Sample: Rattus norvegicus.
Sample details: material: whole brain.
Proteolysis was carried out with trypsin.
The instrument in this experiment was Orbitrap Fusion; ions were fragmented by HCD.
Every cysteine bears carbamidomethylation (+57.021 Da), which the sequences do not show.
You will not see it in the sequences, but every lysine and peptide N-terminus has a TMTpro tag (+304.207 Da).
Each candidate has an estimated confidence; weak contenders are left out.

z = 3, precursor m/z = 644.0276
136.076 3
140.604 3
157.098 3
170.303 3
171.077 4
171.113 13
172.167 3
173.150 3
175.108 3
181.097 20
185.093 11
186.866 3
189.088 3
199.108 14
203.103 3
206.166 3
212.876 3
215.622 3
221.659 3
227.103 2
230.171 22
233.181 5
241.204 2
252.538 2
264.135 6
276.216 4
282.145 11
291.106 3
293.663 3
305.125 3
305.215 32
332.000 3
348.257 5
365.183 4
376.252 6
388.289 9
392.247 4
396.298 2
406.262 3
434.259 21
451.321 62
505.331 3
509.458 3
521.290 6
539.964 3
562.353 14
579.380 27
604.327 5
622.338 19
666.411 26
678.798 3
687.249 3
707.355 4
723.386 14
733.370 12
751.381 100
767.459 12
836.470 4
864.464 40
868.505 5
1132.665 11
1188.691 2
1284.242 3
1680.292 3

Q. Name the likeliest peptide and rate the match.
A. {"ESTEIPTTTSQK": "confident"}

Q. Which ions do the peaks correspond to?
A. 451.32 y1; 579.38 y2; 666.41 y3; 767.46 y4; 868.51 y5; 434.26 b1; 521.29 b2; 622.34 b3; 751.38 b4; 864.46 b5; 562.35 y2-NH3; 604.33 b3-H2O; 733.37 b4-H2O; 406.26 a1; 723.39 a4; 836.47 a5; 171.08 internal-ST-H2O; 171.11 internal-PT-CO; 175.11 internal-TT-CO; 181.10 internal-PT-H2O; 185.09 internal-TT-H2O; 189.09 internal-ST; 199.11 internal-PT; 203.10 internal-TT; 305.22 intact tag

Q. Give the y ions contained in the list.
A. y1, y2, y3, y4 and y5.

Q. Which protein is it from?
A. Ral GTPase activating protein catalytic subunit alpha 1 (Ralgapa1, A0A8I6GE30), residues 1179 to 1190.

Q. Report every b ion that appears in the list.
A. b1, b2, b3, b4 and b5.